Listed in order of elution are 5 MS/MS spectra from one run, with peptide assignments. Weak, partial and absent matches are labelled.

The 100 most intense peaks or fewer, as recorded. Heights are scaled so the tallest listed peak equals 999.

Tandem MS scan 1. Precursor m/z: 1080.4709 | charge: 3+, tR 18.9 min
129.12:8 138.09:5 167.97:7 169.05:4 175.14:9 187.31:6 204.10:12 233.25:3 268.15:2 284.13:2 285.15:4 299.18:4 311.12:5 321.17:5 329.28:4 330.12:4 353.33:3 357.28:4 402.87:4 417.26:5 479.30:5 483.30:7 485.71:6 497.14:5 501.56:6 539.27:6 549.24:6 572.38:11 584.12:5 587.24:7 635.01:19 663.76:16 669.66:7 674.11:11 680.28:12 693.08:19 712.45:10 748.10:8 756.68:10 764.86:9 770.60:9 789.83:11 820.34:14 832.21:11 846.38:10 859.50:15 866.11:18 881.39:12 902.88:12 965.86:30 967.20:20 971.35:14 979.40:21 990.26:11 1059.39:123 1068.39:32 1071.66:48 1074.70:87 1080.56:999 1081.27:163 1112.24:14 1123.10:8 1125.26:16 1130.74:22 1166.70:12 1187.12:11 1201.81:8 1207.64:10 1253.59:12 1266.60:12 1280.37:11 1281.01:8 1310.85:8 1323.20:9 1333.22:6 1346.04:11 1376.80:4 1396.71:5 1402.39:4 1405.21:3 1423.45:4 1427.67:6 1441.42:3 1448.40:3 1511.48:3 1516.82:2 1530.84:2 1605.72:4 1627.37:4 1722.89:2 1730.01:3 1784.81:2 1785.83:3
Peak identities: 129.12 [y1-H2O], 204.10 [a2], 321.17 [y3], 330.12 [b3-NH3], 417.26 [b4-NH3], 549.24 [b5], 572.38 [y5], 680.28 [b6], 764.86 [y14^2], 820.34 [y15-H2O^2], 866.11 [b7], 965.86 [y18^2], 979.40 [b8], 1071.66 [b20-H2O^2], 1130.74 [y21^2], 1166.70 [y10], 1187.12 [y22^2], 1253.59 [y11], 1280.37 [y23^2], 1346.04 [y24^2]
Best candidate: KCDSDMWINQSSSVESSTSSQEHLNHSSK selected as M+1 (confidence 0.65) or KCDSDMWIN[Deamidated]QSSSVESSTSSQEHLNHSSK (confidence 0.15) or KCDSDMWINQ[Deamidated]SSSVESSTSSQEHLNHSSK (confidence 0.05)
Deamidation and a 13C precursor both add about 1 Da.
Protein: Afadin (Afdn, Q9QZQ1)
Measured neutral mass: 3238.391 Da (M+1 peak)

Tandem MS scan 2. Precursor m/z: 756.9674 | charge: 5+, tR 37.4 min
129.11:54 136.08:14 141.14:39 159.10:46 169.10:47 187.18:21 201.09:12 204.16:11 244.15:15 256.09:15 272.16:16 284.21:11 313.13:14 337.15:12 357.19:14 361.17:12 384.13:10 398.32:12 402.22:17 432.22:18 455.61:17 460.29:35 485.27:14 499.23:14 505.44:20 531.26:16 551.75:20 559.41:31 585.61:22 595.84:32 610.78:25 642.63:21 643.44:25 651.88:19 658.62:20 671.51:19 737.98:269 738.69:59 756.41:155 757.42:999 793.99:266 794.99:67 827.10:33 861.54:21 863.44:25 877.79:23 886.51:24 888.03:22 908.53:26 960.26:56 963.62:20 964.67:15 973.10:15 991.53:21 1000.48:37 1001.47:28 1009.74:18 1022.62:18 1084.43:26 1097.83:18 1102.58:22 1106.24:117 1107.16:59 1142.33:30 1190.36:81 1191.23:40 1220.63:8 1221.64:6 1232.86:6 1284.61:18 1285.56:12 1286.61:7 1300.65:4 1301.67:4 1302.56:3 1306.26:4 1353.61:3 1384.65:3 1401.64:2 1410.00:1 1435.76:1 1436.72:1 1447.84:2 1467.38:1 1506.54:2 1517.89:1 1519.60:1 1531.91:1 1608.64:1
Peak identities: 129.11 [y1-H2O], 187.18 [y2-NH3], 204.16 [y2], 384.13 [b4-H2O], 402.22 [b4], 485.27 [b5-H2O], 531.26 [y5-NH3], 551.75 [b12^2], 610.78 [y11^2], 651.88 [b14^2], 671.51 [b7], 737.98 [y20^3], 793.99 [y22^3], 827.10 [y23^3], 886.51 [b10], 908.53 [y16^2], 991.53 [y9], 1084.43 [b12-H2O], 1102.58 [b12], 1106.24 [y20^2], 1190.36 [y22^2], 1220.63 [y11], 1221.64 [y11+i], 1284.61 [b14-H2O], 1285.56 [b14-H2O+i], 1401.64 [b15]
Best candidate: TKGDTPASAGDTLSVPAPAVQHEDTIKTECPNTNEGK selected as M+1 (confidence 0.55) or TKGDTPASAGDTLSVPAPAVQHEDTIKTECPN[Deamidated]TNEGK (confidence 0.10) or TKGDTPASAGDTLSVPAPAVQHEDTIKTECPNTN[Deamidated]EGK (confidence 0.10) or TKGDTPASAGDTLSVPAPAVQ[Deamidated]HEDTIKTECPNTNEGK (confidence 0.05)
Protein: MICOS complex subunit MIC60 (Immt, E9PVS5)
Measured neutral mass: 3779.801 Da (M+1 peak)

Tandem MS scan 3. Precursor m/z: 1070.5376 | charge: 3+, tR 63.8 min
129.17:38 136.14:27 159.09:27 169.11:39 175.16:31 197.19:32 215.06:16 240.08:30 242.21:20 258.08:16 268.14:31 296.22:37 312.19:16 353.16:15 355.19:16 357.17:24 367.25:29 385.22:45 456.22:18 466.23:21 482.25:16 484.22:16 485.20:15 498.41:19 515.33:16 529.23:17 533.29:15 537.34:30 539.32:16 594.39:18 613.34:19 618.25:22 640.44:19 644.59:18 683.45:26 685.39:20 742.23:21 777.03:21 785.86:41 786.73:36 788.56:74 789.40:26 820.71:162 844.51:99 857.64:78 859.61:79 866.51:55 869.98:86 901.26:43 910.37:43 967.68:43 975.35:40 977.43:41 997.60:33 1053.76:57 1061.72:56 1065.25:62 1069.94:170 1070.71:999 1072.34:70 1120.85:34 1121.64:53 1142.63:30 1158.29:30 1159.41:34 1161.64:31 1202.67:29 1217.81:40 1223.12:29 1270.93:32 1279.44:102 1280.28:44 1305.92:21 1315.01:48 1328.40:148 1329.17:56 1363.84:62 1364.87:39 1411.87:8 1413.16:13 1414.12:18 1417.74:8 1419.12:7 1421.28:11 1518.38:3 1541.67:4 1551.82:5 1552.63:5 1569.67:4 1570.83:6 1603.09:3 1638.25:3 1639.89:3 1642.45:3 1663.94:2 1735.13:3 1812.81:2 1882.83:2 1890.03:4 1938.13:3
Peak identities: -
Best candidate: no peptide assigned
Measured neutral mass: 3208.591 Da

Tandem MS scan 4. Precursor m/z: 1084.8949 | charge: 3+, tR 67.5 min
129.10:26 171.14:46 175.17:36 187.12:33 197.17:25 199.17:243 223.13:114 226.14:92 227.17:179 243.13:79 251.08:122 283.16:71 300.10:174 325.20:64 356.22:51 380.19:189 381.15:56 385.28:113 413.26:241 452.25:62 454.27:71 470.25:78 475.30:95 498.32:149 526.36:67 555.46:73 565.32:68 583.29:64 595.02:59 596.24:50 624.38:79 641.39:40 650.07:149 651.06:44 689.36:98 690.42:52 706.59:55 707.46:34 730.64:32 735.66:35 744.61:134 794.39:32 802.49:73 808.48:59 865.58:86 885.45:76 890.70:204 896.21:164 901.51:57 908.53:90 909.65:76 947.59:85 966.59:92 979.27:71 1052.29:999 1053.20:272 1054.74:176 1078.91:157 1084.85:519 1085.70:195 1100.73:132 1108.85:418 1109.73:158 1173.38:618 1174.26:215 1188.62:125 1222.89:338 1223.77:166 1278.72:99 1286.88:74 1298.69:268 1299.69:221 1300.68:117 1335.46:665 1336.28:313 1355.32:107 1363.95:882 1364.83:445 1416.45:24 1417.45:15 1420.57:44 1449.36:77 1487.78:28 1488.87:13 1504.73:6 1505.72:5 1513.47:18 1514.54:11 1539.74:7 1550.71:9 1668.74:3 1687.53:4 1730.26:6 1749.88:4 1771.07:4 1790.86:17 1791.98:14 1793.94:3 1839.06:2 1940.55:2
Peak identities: 129.10 [y1-H2O], 199.17 [a2], 227.17 [b2], 385.28 [a4], 413.26 [b4], 498.32 [a5], 526.36 [b5], 565.32 [b6-H2O], 583.29 [b6], 595.02 [y9^2], 744.61 [y12^2], 808.48 [b8], 947.59 [y15^2 or y24^3], 966.59 [b18-H2O^2 or y25^3], 1052.29 [y17^2], 1078.91 [precursor-H2O^3], 1108.85 [y18^2], 1173.38 [y19^2], 1188.62 [y9], 1222.89 [y20^2], 1335.46 [y22^2], 1355.32 [y23-H2O^2], 1363.95 [y23^2], 1420.57 [y24^2], 1449.36 [y25^2], 1487.78 [y12], 1488.87 [y12+i]
Best candidate: ILEGLGPQVELPLYN[Deamidated]QPSDTRQYHENIK (confidence 0.20) or ILEGLGPQVELPLYNQ[Deamidated]PSDTRQYHENIK (confidence 0.20) or ILEGLGPQVELPLYNQPSDTRQYHEN[Deamidated]IK (confidence 0.15) or ILEGLGPQVELPLYNQPSDTRQYHENIK selected as M+1 (confidence 0.15)
Measured neutral mass: 3251.663 Da

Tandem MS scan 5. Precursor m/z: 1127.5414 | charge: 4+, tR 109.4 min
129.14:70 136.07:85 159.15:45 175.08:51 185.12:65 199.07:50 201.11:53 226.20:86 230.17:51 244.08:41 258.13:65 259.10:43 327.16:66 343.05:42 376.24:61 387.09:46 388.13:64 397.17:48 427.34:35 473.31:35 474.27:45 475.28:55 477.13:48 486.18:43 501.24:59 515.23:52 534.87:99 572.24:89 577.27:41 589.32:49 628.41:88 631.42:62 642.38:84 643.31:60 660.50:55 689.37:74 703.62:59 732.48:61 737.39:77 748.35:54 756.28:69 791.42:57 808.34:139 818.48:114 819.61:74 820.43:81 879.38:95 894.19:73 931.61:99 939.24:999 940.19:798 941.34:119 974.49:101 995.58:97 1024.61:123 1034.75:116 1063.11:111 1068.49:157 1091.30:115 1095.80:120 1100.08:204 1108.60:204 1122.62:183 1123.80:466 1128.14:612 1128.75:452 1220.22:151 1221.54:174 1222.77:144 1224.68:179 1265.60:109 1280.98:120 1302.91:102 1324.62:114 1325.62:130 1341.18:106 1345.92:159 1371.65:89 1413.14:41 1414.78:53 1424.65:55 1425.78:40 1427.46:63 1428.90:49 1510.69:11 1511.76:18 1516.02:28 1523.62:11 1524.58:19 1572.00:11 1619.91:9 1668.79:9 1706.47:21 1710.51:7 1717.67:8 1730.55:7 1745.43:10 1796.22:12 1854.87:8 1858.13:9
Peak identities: 136.07 [immonium Y], 159.15 [immonium W], 175.08 [y1], 515.23 [b4], 572.24 [b5], 660.50 [y5-H2O], 748.35 [b13^2], 879.38 [y7], 939.24 [y17^2], 974.49 [y8-H2O]
Best candidate: QWAEGMTSMMKTILDLTYPITSMFSGTGFNSSISNIFKDR selected as M+1 (confidence 0.30) or QWAEGMTSMMKTILDLTYPITSMFSGTGFN[Deamidated]SSISNIFKDR (confidence 0.05)
Deamidation and a 13C precursor both add about 1 Da.
Measured neutral mass: 4506.136 Da (M+1 peak)

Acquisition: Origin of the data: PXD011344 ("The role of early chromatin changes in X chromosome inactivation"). In terms of species, the sample is from Mus musculus. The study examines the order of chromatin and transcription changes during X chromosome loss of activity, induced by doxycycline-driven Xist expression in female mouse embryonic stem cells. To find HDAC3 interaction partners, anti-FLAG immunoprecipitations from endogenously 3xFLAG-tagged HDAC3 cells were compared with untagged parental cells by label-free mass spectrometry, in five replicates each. The sample: strain: TX1072 female embryonic stem cell line or derived clone; material: embryonic stem cell nuclear extract; extract: anti-FLAG immunoprecipitation, on-bead digest. Proteins were subjected to digestion with trypsin. Tandem mass spectra were obtained on Orbitrap Fusion by means of HCD fragmentation. The fragment scans are low resolution (about ±0.5 m/z).